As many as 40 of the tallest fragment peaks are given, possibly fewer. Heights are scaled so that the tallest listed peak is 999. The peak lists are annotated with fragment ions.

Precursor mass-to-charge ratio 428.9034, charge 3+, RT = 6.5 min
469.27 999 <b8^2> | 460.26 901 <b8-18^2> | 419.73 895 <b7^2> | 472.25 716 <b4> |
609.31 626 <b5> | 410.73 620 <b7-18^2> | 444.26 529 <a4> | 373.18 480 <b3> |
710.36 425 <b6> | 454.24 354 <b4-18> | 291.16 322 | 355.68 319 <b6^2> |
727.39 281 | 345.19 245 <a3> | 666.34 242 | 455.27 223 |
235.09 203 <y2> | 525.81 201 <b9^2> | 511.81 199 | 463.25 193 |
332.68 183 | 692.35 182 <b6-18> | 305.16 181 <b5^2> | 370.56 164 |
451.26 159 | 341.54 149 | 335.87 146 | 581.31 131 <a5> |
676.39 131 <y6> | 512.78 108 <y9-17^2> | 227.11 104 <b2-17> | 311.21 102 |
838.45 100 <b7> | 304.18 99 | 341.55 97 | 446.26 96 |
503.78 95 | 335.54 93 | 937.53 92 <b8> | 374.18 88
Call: SREVHTKVISE, probability 0.99
PTMs: none; Molecular formula: C54H93N17O19; Monoisotopic mass: 1283.6834 Da; Precursor error: +3.9 ppm; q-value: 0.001; Precursor neutral mass: 1283.688 Da; Stretches of unproven order: S1-E3, S10-E11

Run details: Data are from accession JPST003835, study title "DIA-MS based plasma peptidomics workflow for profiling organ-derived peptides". Biological source: Mus musculus. Sample details: material: muscle; extract: endogenous peptide extract. No protease was added before measurement. The mass spectrometer was timsTOF HT.